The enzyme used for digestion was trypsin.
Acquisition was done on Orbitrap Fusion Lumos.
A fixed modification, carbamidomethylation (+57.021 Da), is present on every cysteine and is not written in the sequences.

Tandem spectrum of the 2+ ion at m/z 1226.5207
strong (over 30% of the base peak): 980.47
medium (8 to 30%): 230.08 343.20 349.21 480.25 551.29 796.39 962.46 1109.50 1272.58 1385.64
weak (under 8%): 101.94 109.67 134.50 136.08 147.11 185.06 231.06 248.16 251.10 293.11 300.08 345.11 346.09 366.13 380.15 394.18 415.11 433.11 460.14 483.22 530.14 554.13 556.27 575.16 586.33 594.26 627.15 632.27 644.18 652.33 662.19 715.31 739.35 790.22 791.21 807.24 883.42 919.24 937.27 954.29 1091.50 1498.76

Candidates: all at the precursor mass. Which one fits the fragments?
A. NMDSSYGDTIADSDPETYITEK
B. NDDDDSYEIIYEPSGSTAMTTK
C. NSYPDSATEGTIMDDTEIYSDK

B, peptide NDDDDSYEIIYEPSGSTAMTTK. Matched ions (b and y): 1 for A, 19 for B and 1 for C.

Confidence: secure, 99%
Assigned peaks:
- 136.08: immonium Y
- 147.11: y1
- 230.08: b2
- 231.06: int(DD)
- 248.16: y2
- 251.10: int(SY)
- 293.11: int(YE)
- 345.11: b3
- 346.09: int(DDD)
- 349.21: y3
- 366.13: int(DSY)
- 380.15: int(SYE)
- 460.14: b4
- 480.25: y4
- 551.29: y5
- 575.16: b5
- 644.18: b6-H2O
- 652.33: y6
- 662.19: b6
- 796.39: y8
- 807.24: b7-H2O
- 883.42: y9
- 937.27: b8-NH3
- 954.29: b8
- 962.46: y10-H2O
- 980.47: y10
- 1091.50: y11-H2O
- 1109.50: y11
- 1272.58: y12
- 1385.64: y13
- 1498.76: y14